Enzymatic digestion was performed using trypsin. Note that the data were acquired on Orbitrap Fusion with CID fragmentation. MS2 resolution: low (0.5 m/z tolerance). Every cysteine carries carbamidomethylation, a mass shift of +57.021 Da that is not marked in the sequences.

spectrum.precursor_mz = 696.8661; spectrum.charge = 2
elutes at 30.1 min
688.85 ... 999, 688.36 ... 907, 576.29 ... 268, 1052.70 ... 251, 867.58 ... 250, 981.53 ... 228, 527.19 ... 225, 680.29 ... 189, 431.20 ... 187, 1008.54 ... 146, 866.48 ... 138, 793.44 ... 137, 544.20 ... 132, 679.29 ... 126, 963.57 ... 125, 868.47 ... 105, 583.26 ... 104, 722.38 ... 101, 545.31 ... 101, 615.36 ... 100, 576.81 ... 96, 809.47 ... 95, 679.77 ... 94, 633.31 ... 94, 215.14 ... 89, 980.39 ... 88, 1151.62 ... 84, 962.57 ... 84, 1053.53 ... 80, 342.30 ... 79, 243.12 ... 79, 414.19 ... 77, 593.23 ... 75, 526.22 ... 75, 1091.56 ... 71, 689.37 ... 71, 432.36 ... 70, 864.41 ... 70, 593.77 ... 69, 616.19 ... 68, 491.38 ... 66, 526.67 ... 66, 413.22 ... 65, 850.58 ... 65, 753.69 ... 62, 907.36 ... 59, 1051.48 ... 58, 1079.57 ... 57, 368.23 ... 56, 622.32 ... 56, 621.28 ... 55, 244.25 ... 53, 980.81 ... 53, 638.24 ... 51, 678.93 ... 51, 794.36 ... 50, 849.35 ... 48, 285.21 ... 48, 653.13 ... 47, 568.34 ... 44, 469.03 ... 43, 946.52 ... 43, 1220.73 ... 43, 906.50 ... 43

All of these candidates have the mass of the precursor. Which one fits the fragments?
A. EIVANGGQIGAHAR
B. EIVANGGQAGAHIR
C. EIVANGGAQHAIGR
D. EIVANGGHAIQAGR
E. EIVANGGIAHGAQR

EIVANGGHAIQAGR (D).

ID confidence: firm
Peak annotations: [(215.14, "a2 or y2-NH3"), (243.12, "b2"), (285.21, "y3-H2O"), (342.30, "b3"), (414.19, "y4-NH3"), (431.20, "y4"), (432.36, "y4 isotope"), (527.19, "b5"), (544.20, "y5"), (576.29, "y12++"), (615.36, "y6"), (688.85, "precursor-NH3++"), (809.47, "y8"), (866.48, "y9"), (962.57, "b10"), (980.39, "y10"), (1051.48, "y11")]